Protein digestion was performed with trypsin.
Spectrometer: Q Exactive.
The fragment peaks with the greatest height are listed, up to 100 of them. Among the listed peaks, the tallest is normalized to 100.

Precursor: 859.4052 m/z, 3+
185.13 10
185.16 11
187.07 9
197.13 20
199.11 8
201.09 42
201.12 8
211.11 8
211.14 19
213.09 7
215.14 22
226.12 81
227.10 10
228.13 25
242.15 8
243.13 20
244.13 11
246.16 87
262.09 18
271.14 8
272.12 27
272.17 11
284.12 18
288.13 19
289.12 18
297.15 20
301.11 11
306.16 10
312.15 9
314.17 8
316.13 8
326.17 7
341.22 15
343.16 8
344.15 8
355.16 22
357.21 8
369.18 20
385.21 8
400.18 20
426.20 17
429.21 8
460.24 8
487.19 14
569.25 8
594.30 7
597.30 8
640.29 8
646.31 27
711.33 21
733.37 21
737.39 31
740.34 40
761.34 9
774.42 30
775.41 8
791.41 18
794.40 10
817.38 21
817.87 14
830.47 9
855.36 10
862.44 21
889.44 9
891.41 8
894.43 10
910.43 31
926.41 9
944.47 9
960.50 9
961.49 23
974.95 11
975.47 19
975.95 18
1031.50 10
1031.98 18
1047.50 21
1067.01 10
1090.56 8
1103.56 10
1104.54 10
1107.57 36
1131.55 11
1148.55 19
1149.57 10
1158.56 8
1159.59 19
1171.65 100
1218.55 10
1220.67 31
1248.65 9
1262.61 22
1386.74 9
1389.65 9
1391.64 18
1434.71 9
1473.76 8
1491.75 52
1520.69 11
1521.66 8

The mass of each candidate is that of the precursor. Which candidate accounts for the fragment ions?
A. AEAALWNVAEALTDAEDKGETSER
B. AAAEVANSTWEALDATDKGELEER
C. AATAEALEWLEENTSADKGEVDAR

Candidate C.

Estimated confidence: 0.99
Assignments: 226.12 b3-H2O | 244.13 b3 | 246.16 y2 | 272.12 int AEA | 297.15 b4-H2O | 314.17 int EAL | 344.15 int EVD | 385.21 int AEAL | 426.20 b5-H2O | 429.21 int LEW | 646.31 y6 | 774.42 y7 | 817.38 y15^2 | 889.44 y8 | 910.43 y16^2 | 974.95 y17^2 | 1031.50 y18^2 | 1047.50 y10 | 1067.01 y19^2 | 1131.55 y20^2 | 1148.55 y11 | 1262.61 y12 | 1391.64 y13 | 1520.69 y14